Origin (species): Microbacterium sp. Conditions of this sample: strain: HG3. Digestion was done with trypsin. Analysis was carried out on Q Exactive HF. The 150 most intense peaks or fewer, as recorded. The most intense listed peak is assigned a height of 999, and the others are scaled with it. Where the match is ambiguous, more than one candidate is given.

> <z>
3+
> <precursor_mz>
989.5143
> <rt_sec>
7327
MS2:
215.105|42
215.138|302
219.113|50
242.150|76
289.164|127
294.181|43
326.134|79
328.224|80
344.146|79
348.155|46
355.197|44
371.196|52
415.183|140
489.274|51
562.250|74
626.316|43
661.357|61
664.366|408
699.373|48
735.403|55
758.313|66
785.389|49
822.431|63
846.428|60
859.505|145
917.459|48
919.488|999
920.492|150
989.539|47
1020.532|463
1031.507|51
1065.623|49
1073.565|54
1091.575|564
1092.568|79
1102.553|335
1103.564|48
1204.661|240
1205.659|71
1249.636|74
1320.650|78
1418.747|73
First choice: TLIQQDFANAFAEVDVIATPSAPTTAFK [99%]
Mods: none
Monoisotopic mass: 2965.5073 Da
Precursor error: +4.6 ppm
Share of listed intensity explained: 84%
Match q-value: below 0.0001
Protein match: Glutamyl-tRNA(Gln) amidotransferase subunit A (gatA, A0AAD3X4W2)
Residues whose order the peaks leave open: T1-L2, Q4-D6, E13-V14, D15-V16, P23-A26, F27-K28
Matched peaks:
215.11: internal-VD
215.14: b2
219.11: internal-FA
242.15: internal-IQ
294.18: y2
326.13: internal-EVD-H2O
328.22: b3
344.15: internal-EVD
348.16: internal-FAE
415.18: internal-AEVD
664.37: y6
699.37: b6
735.40: y7
822.43: y8
846.43: b7
917.46: b8
919.49: y9
920.49: y9 iso1
1020.53: y10
1031.51: b9
1073.57: y11-H2O
1091.58: y11
1102.55: b10
1103.56: b10 iso1
1204.66: y12
1205.66: y12 iso1
1249.64: b11
1320.65: b12
1418.75: y14